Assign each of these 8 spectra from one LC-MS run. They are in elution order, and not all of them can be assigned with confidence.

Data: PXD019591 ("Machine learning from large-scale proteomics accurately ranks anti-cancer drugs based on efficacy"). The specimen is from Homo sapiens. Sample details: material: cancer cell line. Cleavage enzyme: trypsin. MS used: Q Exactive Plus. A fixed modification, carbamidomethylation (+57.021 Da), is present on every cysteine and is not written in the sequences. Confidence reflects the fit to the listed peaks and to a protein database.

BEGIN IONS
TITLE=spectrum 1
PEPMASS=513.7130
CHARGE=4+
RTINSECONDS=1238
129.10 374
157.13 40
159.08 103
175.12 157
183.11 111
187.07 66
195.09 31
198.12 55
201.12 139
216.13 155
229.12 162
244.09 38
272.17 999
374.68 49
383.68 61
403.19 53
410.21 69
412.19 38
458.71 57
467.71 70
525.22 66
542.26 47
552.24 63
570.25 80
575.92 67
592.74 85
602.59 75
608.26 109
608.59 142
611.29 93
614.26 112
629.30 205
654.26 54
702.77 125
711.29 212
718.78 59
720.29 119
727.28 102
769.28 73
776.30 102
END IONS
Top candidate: IDASKNEEDEGHSNSS[Phospho]PR
Match probability: 80%
Close rivals: IDASKNEEDEGHSNS[Phospho]SPR (prob. 10%)
Source protein: Heterogeneous nuclear ribonucleoprotein D0 (HNRNPD, Q14103)
Taxon: Homo sapiens
Labelled peaks for the leading candidate: 159.08 -> int. AS; 175.12 -> y(1); 187.07 -> int. DA; 195.09 -> int. GH; 198.12 -> int. SK-H2O; 201.12 -> a(2); 216.13 -> int. SK; 229.12 -> b(2); 244.09 -> int. NE; 272.17 -> y(2); 383.68 -> y(7)-H3PO4++; 412.19 -> y(8)-H3PO4++; 542.26 -> y(5)-H3PO4; 629.30 -> y(6)-H3PO4; 720.29 -> y(13)-H3PO4++; 727.28 -> y(6); 769.28 -> y(13)++

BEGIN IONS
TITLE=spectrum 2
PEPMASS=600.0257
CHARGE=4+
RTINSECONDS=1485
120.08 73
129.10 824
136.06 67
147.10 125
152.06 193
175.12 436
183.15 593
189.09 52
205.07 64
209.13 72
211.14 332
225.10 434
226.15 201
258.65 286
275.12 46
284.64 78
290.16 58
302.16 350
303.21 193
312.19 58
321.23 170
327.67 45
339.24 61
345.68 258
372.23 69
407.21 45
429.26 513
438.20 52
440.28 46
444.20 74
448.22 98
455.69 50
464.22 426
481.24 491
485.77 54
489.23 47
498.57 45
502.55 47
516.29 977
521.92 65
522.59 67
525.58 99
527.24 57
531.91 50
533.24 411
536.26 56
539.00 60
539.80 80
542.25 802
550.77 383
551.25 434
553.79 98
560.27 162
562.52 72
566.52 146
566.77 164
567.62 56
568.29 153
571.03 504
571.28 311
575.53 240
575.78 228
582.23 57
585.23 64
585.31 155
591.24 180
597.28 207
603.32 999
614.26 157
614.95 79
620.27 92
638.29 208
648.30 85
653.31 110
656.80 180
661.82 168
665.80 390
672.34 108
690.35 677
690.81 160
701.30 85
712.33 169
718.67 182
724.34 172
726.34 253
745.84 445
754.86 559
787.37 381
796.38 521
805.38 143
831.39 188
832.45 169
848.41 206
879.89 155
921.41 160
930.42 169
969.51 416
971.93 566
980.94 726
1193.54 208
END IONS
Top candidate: KPLTTSGFHHSEEGTSSSGS[Phospho]KR
Match probability: 99%
Molecular formula: C96H154N31O39P
Source protein: Centrosomal protein of 170 kDa (CEP170, Q5SW79)
Taxon: Homo sapiens
Labelled peaks: 120.08 -> immonium F; 175.12 -> y(1); 183.15 -> int. PL-CO; 189.09 -> int. TS; 209.13 -> b(2)-NH3; 211.14 -> int. PL; 225.10 -> int. HS; 226.15 -> b(2); 258.65 -> y(5)-H3PO4++; 275.12 -> int. HH; 302.16 -> y(6)-H3PO4++; 303.21 -> y(2); 312.19 -> int. PLT; 321.23 -> b(3)-H2O; 339.24 -> b(3); 345.68 -> y(7)-H3PO4++; 372.23 -> y(3)-H3PO4; 429.26 -> y(4)-H3PO4; 440.28 -> b(4); 489.23 -> y(10)-H3PO4++; 516.29 -> y(5)-H3PO4; 527.24 -> y(4); 553.79 -> b(10)++; 575.53 -> prec-H3PO4++++; 575.78 -> prec-H3PO4++++ M+1; 603.32 -> y(6)-H3PO4; 614.26 -> y(5); 653.31 -> b(12)-NH3++; 661.82 -> b(12)++; 665.80 -> y(13)-H3PO4++; 690.35 -> y(7)-H3PO4; 701.30 -> y(6); 726.34 -> b(13)++; 745.84 -> b(14)-H2O++; 754.86 -> b(14)++; 796.38 -> b(15)-H2O++; 805.38 -> b(15)++; 832.45 -> b(8); 848.41 -> y(9)-H3PO4; 879.89 -> y(17)-H3PO4++; 930.42 -> y(18)-H3PO4++; 969.51 -> b(9); 980.94 -> y(19)-H3PO4++; 1193.54 -> y(12)-H3PO4

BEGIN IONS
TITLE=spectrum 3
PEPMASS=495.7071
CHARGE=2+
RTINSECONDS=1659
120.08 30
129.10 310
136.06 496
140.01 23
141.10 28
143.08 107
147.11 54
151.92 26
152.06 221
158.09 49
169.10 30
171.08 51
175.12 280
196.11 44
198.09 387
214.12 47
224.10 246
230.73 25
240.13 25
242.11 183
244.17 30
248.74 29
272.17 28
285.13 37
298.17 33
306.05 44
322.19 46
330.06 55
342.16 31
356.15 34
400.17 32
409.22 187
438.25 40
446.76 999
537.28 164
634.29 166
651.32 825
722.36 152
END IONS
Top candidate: S[Phospho]TANQSFR
Match probability: 70%
Close rivals: ST[Phospho]ANQSFR (prob. 30%)
Source protein: Rho-associated protein kinase 1 (ROCK1, Q13464)
Taxon: Homo sapiens
Labelled peaks for the leading candidate: 120.08 -> immonium F; 140.01 -> a(1); 158.09 -> y(1)-NH3; 171.08 -> b(2)-H3PO4; 175.12 -> y(1); 242.11 -> b(3)-H3PO4; 322.19 -> y(2); 356.15 -> b(4)-H3PO4; 409.22 -> y(3); 537.28 -> y(4); 634.29 -> y(5)-NH3; 651.32 -> y(5); 722.36 -> y(6)

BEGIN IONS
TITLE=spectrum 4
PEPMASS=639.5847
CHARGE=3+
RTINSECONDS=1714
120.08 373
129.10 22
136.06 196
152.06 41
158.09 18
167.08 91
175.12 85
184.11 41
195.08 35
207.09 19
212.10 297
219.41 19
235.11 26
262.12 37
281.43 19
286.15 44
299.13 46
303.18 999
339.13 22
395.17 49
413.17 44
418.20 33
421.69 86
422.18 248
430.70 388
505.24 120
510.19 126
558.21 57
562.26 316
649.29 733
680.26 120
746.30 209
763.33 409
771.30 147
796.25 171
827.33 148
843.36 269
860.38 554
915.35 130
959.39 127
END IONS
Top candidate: STSHTS[Phospho]DFNPNSGSDQR
Match probability: 55%
Close rivals: STSHT[Phospho]SDFNPNSGSDQR (prob. 35%); STS[Phospho]HTSDFNPNSGSDQR (prob. 5%)
Source protein: Ataxin-2 (ATXN2, Q99700)
Taxon: Homo sapiens
Labelled peaks for the leading candidate: 120.08 -> immonium F; 158.09 -> y(1)-NH3; 175.12 -> y(1); 184.11 -> int. NP-CO; 212.10 -> int. NP; 262.12 -> int. FN; 286.15 -> y(2)-NH3; 299.13 -> int. PNS; 303.18 -> y(2); 395.17 -> b(4)-H2O; 413.17 -> b(4); 418.20 -> y(3); 421.69 -> y(8)-H2O++; 422.18 -> y(8)-NH3++; 430.70 -> y(8)++; 505.24 -> y(4); 558.21 -> int. PNSGSD; 562.26 -> y(5); 649.29 -> y(6); 746.30 -> y(7)-NH3; 763.33 -> y(7); 796.25 -> b(7); 843.36 -> y(8)-NH3; 860.38 -> y(8); 915.35 -> y(16)++; 959.39 -> b(9)-H3PO4

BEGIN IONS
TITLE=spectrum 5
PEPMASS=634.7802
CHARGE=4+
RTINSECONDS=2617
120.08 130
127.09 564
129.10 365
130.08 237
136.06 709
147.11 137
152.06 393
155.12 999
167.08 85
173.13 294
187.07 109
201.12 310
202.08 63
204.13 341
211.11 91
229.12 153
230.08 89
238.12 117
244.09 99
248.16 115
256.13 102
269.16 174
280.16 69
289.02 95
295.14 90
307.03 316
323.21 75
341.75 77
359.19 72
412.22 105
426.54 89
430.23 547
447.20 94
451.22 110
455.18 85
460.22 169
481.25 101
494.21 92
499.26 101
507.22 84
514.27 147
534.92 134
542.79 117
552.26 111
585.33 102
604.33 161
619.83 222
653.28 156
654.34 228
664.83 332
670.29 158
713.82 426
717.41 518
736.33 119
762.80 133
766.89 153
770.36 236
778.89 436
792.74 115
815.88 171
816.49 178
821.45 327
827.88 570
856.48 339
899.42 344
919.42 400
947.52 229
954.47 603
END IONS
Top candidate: GPTTGEGALDLSDVHS[Phospho]PPKS[Phospho]PEGK
Match probability: 75%
Close rivals: GPTTGEGALDLS[Phospho]DVHSPPKS[Phospho]PEGK (prob. 10%)
Source protein: Centrosomal protein 43 (CEP43, O95684)
Taxon: Homo sapiens
Labelled peaks for the leading candidate: 127.09 -> a(2); 129.10 -> y(1)-H2O; 130.08 -> y(1)-NH3; 147.11 -> y(1); 204.13 -> y(2); 238.12 -> b(3)-H2O; 244.09 -> int. GEG; 256.13 -> b(3); 323.21 -> int. PPK; 412.22 -> y(4)-H2O; 430.23 -> y(4); 460.22 -> y(8)++; 499.26 -> y(5)-H3PO4; 653.28 -> b(8)-H2O; 713.82 -> y(13)-H3PO4++; 762.80 -> y(13)++; 770.36 -> y(14)-H3PO4++; 821.45 -> y(8)-H3PO4; 827.88 -> y(15)-H3PO4++; 899.42 -> b(10); 919.42 -> y(8)

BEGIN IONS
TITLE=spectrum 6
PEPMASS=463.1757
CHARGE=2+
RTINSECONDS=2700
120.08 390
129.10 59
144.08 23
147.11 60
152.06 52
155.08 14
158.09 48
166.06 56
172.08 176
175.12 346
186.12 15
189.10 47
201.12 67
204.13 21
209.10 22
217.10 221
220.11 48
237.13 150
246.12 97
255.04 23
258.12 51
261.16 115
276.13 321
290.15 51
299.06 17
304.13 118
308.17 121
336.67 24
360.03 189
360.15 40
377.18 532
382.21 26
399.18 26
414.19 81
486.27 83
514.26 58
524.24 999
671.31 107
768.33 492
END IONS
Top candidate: SS[Phospho]FFSDR
Match probability: 60%
Close rivals: S[Phospho]SFFSDR (prob. 40%)
Source protein: ATP-dependent RNA helicase DDX3X (DDX3X, O00571)
Taxon: Homo sapiens
Labelled peaks for the leading candidate: 120.08 -> immonium F; 158.09 -> y(1)-NH3; 175.12 -> y(1); 255.04 -> b(2); 290.15 -> y(2); 304.13 -> b(3)-H3PO4; 360.15 -> y(3)-NH3; 377.18 -> y(3); 414.19 -> prec-H3PO4++; 524.24 -> y(4); 671.31 -> y(5)

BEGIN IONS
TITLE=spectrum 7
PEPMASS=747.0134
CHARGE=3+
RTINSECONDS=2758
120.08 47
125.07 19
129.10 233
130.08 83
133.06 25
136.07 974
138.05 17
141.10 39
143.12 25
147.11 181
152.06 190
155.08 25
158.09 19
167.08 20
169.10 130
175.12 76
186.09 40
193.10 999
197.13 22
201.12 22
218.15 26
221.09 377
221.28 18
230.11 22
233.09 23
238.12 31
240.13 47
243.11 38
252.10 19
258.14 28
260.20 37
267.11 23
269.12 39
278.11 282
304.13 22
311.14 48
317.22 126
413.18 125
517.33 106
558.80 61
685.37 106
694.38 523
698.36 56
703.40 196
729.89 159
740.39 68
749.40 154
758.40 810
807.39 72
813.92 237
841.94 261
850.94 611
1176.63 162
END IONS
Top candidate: GYGYGQGAGTLS[Phospho]TDKGESLGIK
Match probability: 65%
Close rivals: GYGYGQGAGTLST[Phospho]DKGESLGIK (prob. 25%); GYGYGQGAGT[Phospho]LSTDKGESLGIK (prob. 5%)
Source protein: Cysteine and glycine-rich protein 1 (CSRP1, P21291)
Taxon: Homo sapiens
Labelled peaks for the leading candidate: 129.10 -> y(1)-H2O; 130.08 -> y(1)-NH3; 136.07 -> immonium Y; 147.11 -> y(1); 158.09 -> int. GQ-CO; 186.09 -> int. GQ; 193.10 -> a(2); 201.12 -> int. SL; 221.09 -> b(2); 230.11 -> int. AGT; 240.13 -> int. SLG-H2O; 243.11 -> int. GQG; 258.14 -> int. SLG; 260.20 -> y(2); 278.11 -> b(3); 317.22 -> y(3); 517.33 -> y(5); 558.80 -> y(11)-H3PO4++; 694.38 -> y(14)-H3PO4++; 703.40 -> y(7); 729.89 -> y(15)-H3PO4++; 758.40 -> y(16)-H3PO4++; 807.39 -> y(16)++; 850.94 -> y(18)-H3PO4++

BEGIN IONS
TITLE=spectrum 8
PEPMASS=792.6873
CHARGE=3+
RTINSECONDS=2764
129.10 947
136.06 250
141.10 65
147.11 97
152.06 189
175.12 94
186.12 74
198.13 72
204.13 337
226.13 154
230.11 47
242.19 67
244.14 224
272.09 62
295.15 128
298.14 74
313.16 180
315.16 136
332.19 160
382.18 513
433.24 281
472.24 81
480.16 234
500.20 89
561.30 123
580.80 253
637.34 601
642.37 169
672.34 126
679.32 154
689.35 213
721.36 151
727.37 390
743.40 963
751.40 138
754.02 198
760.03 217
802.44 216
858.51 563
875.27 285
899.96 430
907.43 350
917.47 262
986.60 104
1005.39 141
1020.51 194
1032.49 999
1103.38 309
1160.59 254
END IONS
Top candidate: RS[Phospho]SS[Phospho]PAELDLKDDLQQTQGK
Match probability: 60%
Close rivals: RSS[Phospho]S[Phospho]PAELDLKDDLQQTQGK (prob. 35%)
Source protein: Ral GTPase-activating protein subunit alpha-2 (RALGAPA2, Q2PPJ7)
Taxon: Homo sapiens
Labelled peaks for the leading candidate: 129.10 -> y(1)-H2O; 147.11 -> y(1); 186.12 -> y(2)-H2O; 204.13 -> y(2); 226.13 -> b(2)-H3PO4; 230.11 -> int. QT; 242.19 -> int. LK; 298.14 -> int. PAE; 313.16 -> b(3)-H3PO4; 315.16 -> y(3)-NH3; 332.19 -> y(3); 433.24 -> y(4); 472.24 -> int. DLKD; 480.16 -> b(4)-H3PO4; 561.30 -> y(5); 580.80 -> y(10)++; 637.34 -> y(11)++; 689.35 -> y(6); 751.40 -> y(13)++; 760.03 -> prec-H3PO4+++; 802.44 -> y(7); 875.27 -> b(7); 899.96 -> y(16)++; 917.47 -> y(8); 1032.49 -> y(9); 1103.38 -> b(9); 1160.59 -> y(10)